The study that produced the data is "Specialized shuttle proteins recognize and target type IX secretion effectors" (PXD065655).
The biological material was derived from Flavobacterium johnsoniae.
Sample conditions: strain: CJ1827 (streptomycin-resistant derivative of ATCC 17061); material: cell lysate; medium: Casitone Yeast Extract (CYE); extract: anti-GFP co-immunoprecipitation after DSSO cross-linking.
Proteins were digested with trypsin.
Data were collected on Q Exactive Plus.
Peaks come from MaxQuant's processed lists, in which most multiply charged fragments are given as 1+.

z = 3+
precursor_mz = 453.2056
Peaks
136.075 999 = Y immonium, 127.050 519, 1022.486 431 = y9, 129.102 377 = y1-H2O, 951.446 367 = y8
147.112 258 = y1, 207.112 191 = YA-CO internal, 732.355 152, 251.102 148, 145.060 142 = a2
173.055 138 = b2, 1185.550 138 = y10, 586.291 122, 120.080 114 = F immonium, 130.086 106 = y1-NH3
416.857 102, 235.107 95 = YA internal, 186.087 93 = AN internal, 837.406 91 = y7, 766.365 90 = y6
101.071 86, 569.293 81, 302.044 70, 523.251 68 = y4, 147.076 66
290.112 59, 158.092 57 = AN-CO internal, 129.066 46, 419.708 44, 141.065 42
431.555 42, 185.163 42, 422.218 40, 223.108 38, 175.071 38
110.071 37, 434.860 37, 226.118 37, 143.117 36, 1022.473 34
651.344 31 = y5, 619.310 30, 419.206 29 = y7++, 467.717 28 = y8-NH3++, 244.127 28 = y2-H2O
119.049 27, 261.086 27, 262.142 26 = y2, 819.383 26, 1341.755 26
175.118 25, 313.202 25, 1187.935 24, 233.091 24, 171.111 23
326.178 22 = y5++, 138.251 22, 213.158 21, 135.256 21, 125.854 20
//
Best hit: GDYANADKNFDK
Probability: 0.99
Calculated mass: 1356.5946 Da
Cleavages seen: 9 of 11
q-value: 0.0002
Stretches of unproven order: G1-D2, N9-F10